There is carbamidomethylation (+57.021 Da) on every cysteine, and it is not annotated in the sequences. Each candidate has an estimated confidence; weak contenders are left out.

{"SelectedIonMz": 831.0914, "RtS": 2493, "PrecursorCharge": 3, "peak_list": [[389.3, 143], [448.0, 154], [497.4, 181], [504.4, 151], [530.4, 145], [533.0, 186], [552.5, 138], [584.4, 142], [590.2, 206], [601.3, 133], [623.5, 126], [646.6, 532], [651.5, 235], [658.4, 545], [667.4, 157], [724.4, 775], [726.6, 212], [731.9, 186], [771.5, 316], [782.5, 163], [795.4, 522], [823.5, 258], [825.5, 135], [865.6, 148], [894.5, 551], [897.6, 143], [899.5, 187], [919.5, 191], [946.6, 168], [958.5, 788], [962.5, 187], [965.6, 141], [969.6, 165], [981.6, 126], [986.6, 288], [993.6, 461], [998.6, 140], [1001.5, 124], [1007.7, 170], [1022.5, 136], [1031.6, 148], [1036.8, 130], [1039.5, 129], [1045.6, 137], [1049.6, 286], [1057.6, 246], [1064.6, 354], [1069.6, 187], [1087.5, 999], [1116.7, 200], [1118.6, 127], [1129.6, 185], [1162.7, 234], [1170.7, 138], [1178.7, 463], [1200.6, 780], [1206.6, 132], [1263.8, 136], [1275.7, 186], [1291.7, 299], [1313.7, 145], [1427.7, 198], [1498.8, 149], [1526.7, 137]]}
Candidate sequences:
#1 ARNPIVGDAVANLLEYAGYDVDR [0.99]
PTMs: none; Formula: C109H171N31O36; Theoretical neutral mass: 2490.2503 Da; Error: +0.8 ppm; Backbone bonds with an ion: 15 of 22; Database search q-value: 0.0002; Precursor neutral mass: 2490.252 Da
Identified fragments:
| m/z | ion |
|---|---|
| 389.3 | y3 |
| 504.4 | y4 |
| 667.4 | y5 |
| 724.4 | y6 |
| 795.4 | y7 |
| 958.5 | y8 |
| 1087.5 | y9 |
| 1200.6 | y10 |
| 1313.7 | y11 |
| 1427.7 | y12 |
| 1498.8 | y13 |
| 552.5 | b5 |
| 651.5 | b6 |
| 823.5 | b8 |
| 894.5 | b9 |
| 448.0 | b9²⁺ |
| 993.6 | b10 |
| 497.4 | b10²⁺ |
| 1064.6 | b11 |
| 533.0 | b11²⁺ |
| 1178.7 | b12 |
| 590.2 | b12²⁺ |
| 1291.7 | b13 |
| 646.6 | b13²⁺ |
| 965.6 | a10 |

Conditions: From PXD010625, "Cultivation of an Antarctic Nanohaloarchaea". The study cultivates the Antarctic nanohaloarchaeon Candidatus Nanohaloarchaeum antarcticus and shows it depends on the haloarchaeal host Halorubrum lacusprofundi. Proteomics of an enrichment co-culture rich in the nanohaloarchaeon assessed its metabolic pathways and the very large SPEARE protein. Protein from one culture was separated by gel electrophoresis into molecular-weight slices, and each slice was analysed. Experimental condition: run type: fraction series; organism: Candidatus Nanohaloarchaeum antarcticus with Halorubrum lacusprofundi (enrichment co-culture); material: cells (whole cell protein extract); extract: SDS-PAGE gel slice, in-gel trypsin digest; fraction: gel slice 52-95 kDa. Proteolysis was carried out with trypsin. The data come from Orbitrap Fusion Lumos. MS2 resolution: low (0.5 m/z tolerance).